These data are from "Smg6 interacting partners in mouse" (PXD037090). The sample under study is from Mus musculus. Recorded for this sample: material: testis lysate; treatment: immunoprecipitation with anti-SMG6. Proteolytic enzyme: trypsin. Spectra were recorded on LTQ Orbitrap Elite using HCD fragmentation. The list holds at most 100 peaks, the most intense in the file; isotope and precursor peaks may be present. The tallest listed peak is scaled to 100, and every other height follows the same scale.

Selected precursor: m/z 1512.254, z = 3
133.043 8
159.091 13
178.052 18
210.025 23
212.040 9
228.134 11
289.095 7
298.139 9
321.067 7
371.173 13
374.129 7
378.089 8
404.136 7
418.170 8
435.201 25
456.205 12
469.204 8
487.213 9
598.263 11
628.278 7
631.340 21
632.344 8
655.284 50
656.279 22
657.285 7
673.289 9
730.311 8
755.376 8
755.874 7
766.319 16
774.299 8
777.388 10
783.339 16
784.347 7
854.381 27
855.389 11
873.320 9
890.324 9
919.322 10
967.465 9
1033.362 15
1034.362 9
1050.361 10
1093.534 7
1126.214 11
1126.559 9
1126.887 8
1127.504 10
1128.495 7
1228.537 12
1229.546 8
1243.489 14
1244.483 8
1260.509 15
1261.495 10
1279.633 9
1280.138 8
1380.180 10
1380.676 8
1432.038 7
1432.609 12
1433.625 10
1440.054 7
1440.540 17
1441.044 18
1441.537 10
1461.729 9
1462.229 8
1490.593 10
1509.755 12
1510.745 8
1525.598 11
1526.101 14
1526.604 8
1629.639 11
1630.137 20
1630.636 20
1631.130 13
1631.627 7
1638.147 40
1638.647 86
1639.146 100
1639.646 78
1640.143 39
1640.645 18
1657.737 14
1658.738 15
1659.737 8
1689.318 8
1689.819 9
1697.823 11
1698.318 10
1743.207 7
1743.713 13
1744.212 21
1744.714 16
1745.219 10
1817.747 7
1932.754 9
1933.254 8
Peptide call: LNSGDWGC(+57.02)C(+57.02)PIPEAVC(+57.02)C(+57.02)SDNQHC(+57.02)C(+57.02)PQGFTC(+57.02)LAQGYC(+57.02)QK, 90%
Calculated monoisotopic mass: 4533.7880 Da | Matched intensity: 63% | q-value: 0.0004 | Taxon: Mus musculus
Fragment ions: 1639.146 y27 2+ 2nd isotope, 1638.647 y27 2+ isotope, 1639.646 y27 2+ 3rd isotope, 655.284 y5, 1638.147 y27 2+, 854.381 y7, 435.201 y3, 1744.212 y29 2+ 2nd isotope, 1630.636 y27-NH3 2+ 2nd isotope, 1630.137 y27-NH3 2+ isotope, 1744.714 y29 2+ 3rd isotope, 783.339 y6, 766.319 y6-NH3, 1033.362 b9-NH3, 1658.738 y14 isotope, 1260.509 b11, 1657.737 y14, 1243.489 b11-NH3, 159.091 immonium W, 371.173 internal C(+57.02)PI, 1631.130 y27-NH3 2+ 3rd isotope, 1743.713 y29 2+ isotope, 1432.609 y12, 1228.537 y10, 1629.639 y27-NH3 2+, 855.389 y7 isotope, 228.134 b2, 598.263 y4, 1127.504 y9, 1050.361 b9, 673.289 b6, 1034.362 b9-NH3 isotope, 298.139 b3-NH3, 487.213 b5, 967.465 y8, 873.320 b8-NH3, 469.204 b5-H2O, 1229.546 y10 isotope, 133.043 immonium C(cam), 730.311 b7, 1244.483 b11-NH3 isotope, 378.089 internal GC(+57.02)C(+57.02), 1659.737 y14 2nd isotope, 418.170 y3-NH3, 404.136 internal WGC(+57.02), 1440.054 y23 2+, 321.067 internal C(+57.02)C(+57.02), 374.129 internal NSGD, 1817.747 y15, 784.347 y6 isotope, 289.095 internal C(+57.02)Q, 1743.207 y29 2+